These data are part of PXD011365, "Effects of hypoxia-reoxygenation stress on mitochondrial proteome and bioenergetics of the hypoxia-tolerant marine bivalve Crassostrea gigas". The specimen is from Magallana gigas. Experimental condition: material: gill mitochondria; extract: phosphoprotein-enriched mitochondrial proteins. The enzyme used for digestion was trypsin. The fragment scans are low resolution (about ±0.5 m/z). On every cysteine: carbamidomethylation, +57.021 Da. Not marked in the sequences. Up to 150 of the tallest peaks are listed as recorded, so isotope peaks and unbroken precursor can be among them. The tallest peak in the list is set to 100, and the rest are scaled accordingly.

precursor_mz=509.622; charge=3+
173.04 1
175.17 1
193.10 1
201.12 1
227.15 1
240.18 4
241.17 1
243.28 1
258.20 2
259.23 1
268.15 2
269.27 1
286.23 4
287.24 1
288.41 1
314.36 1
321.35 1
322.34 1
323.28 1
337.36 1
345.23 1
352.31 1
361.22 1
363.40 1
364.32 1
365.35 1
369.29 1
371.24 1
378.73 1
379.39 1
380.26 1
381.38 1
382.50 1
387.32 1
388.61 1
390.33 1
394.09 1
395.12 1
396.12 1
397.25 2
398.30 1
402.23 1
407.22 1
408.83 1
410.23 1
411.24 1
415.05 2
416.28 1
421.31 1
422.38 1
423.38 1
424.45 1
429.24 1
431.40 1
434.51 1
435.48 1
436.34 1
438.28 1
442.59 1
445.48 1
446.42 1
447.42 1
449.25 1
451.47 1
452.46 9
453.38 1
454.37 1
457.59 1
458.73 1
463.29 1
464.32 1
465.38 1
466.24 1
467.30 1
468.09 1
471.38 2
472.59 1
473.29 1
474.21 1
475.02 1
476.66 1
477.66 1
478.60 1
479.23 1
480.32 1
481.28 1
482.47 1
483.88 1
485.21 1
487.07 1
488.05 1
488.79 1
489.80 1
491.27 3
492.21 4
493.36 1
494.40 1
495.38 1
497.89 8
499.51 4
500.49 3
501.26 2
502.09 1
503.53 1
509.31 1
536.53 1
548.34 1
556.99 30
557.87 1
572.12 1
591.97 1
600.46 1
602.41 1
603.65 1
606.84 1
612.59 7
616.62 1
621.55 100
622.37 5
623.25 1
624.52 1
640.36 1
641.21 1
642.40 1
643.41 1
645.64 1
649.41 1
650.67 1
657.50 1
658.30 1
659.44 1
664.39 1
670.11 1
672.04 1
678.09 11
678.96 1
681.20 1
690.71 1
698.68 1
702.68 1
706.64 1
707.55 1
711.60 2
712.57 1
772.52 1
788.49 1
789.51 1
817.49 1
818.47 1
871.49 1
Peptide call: DGLEDQLLAAVVRK
Confidence in the match: 90%
Could also be: none close
Modifications: none | Formula: C66H115N19O22 | Cleavages seen: 5 of 13 | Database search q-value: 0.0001 | Residues the ladder does not order: Q6-K14
Identified fragments:
- b3-H2O, 268.15
- b4-H2O, 397.25
- b4-H2O isotope, 398.30
- b4, 415.05
- y12^3, 452.46
- y13^3, 471.38
- y9^2, 499.51
- y10^2, 556.99
- y11^2, 621.55
- y12^2, 678.09